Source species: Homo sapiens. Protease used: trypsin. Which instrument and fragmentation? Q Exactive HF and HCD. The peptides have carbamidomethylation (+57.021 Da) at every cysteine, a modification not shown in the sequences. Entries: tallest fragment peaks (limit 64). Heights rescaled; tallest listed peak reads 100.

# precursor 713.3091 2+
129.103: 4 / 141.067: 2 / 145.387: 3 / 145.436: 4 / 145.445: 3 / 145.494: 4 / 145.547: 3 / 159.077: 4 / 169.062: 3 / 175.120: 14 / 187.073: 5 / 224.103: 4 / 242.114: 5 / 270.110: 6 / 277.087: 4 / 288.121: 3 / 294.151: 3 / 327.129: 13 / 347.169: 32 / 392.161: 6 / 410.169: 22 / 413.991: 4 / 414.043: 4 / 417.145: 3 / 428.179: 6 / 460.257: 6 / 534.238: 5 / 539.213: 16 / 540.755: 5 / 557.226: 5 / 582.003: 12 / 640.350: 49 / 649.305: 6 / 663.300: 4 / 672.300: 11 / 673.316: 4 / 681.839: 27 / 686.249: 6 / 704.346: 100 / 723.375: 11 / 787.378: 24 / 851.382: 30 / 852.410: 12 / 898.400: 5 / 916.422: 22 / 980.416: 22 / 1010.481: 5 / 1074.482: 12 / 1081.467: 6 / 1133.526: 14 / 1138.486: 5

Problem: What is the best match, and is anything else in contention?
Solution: EGTGTEM[Oxidation]PM[Oxidation]IGDR [high, 99%]

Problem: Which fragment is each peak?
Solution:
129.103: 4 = unassigned / 141.067: 2 = unassigned / 145.387: 3 = unassigned / 145.436: 4 = unassigned / 145.445: 3 = unassigned / 145.494: 4 = unassigned / 145.547: 3 = unassigned / 159.077: 4 = a2 / 169.062: 3 = b2-H2O / 175.120: 14 = y1 / 187.073: 5 = b2 / 224.103: 4 = unassigned / 242.114: 5 = unassigned / 270.110: 6 = b3-H2O / 277.087: 4 = internal-EM[Oxidation] / 288.121: 3 = b3 / 294.151: 3 = unassigned / 327.129: 13 = b4-H2O / 347.169: 32 = y3 / 392.161: 6 = unassigned / 410.169: 22 = unassigned / 413.991: 4 = unassigned / 414.043: 4 = unassigned / 417.145: 3 = unassigned / 428.179: 6 = b5-H2O / 460.257: 6 = y4 / 534.238: 5 = unassigned / 539.213: 16 = unassigned / 540.755: 5 = unassigned / 557.226: 5 = b6-H2O / 582.003: 12 = unassigned / 640.350: 49 = y6-CH4SO / 649.305: 6 = unassigned / 663.300: 4 = unassigned / 672.300: 11 = unassigned / 673.316: 4 = unassigned / 681.839: 27 = unassigned / 686.249: 6 = unassigned / 704.346: 100 = y6 / 723.375: 11 = unassigned / 787.378: 24 = y7-CH4SO / 851.382: 30 = y7 / 852.410: 12 = unassigned / 898.400: 5 = unassigned / 916.422: 22 = y8-CH4SO / 980.416: 22 = y8 / 1010.481: 5 = unassigned / 1074.482: 12 = unassigned / 1081.467: 6 = y9 / 1133.526: 14 = unassigned / 1138.486: 5 = y10